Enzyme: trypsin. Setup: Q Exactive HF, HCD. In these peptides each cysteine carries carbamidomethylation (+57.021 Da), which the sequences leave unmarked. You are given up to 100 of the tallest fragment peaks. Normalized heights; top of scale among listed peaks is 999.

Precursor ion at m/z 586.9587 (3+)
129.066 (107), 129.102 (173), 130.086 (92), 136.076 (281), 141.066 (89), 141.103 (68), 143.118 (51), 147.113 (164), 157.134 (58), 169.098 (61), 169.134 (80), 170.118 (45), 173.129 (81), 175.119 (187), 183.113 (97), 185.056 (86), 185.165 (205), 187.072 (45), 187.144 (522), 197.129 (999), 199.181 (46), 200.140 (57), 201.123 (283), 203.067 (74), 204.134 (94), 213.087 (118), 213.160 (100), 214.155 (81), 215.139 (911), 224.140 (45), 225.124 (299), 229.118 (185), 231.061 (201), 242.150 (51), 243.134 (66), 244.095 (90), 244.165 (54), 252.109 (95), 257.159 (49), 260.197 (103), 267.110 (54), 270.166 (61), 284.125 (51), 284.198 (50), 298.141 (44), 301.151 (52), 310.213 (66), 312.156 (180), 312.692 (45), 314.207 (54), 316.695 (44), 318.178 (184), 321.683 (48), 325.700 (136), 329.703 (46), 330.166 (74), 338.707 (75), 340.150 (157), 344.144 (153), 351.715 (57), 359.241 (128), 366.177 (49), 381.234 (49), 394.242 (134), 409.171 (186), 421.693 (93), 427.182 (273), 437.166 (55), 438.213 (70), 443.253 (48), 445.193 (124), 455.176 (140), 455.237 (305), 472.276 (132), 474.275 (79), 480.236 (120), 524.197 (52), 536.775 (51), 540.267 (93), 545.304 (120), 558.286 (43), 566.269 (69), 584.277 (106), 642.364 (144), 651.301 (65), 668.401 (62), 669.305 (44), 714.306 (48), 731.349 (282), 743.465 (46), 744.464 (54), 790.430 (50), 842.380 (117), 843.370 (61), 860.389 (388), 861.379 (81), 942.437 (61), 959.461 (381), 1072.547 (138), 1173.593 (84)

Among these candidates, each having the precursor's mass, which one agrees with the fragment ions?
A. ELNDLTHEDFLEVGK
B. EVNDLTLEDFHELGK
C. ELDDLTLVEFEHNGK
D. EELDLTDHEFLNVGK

C, which is ELDDLTLVEFEHNGK. b and y ions matched: 3 for A, 3 for B, 14 for C and 2 for D.

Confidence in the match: confident
Interpreted peaks: a2 215.139, y7 860.389, y8 959.461, y4 455.237, b2-18 225.124, y6 731.349, y3 318.178, y1-18 129.102, y1 147.113, b3-18 340.150, LDD internal 344.144, b4-18 455.176, y9 1072.547, DDLT internal 445.193, y8^2 480.236, y7-18 842.380, y5 584.277, y2 204.134, y7-18^2 421.693, y1-17 130.086, y10 1173.593, a3 330.166, y4-17 438.213, y5-18 566.269, b2 243.134, y7-17 843.370, y8-17 942.437, TLV internal 314.207, y3-17 301.151, y9^2 536.775, y6^2 366.177, DLTL internal 443.253, b6-18 669.305